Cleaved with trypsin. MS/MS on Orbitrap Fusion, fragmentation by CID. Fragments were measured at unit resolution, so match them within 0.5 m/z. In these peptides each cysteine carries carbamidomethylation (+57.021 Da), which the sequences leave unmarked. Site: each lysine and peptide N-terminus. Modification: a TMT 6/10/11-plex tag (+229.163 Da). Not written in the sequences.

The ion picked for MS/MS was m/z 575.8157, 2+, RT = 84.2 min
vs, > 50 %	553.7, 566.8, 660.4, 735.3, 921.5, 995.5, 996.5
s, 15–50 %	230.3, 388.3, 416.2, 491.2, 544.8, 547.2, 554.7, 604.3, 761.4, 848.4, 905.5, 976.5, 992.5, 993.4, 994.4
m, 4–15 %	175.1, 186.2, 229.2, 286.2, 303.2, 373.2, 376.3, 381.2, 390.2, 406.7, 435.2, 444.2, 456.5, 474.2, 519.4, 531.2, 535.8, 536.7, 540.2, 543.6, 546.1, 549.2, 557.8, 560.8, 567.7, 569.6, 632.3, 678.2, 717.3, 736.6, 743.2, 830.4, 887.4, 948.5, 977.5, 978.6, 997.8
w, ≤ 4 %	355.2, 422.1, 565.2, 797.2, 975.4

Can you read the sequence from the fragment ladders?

Charge 2+ and m/z 575.8157 put the neutral mass of the precursor at 1149.617 Da.

With water plus a proton (19.018) as the starting point, the y ladder from the C-terminus reads:
y1 175.1: +156.1 = R
y? 303.2: +128.1 = a gap (could be Q, or A + G, in either order)
y? 390.2: +87.0 = S
y? 491.2: +101.0 = T
y? 604.3: +113.1 = L/I
y? 735.3: +131.0 = M
From: last y ion; to: whole peptide (MH+); difference: 415.3 = W with the terminal +229.16

In the b series, reading runs from the N-terminus and begins at a proton (1.007):
b1 416.2: +415.2 = W with the terminal +229.16
b2 547.2: +131.0 = M
b3 660.4: +113.2 = L/I
b4 761.4: +101.0 = T
b5 848.4: +87.0 = S
b6 905.5: +57.1 = G
b7 976.5: +71.0 = A
MH+ minus water minus the last b ion: 156.1 = R

Spectrum assigned to WMLTSGAR (calc. 1149.617 Da). Telling L from I takes more than these masses.

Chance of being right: 99%
Interpreted peaks: 175.1 y1; 229.2 y2-NH3; 286.2 y3-NH3; 303.2 y3; 373.2 y4-NH3; 388.3 a1; 390.2 y4; 416.2 b1; 474.2 y5-NH3; 491.2 y5; 519.4 a2; 547.2 b2; 566.8 precursor-H2O++; 604.3 y6; 632.3 a3; 660.4 b3; 717.3 y7-H2O; 735.3 y7; 761.4 b4; 830.4 b5-H2O; 848.4 b5; 887.4 b6-H2O; 905.5 b6; 948.5 a7; 976.5 b7; 977.5 b7 isotope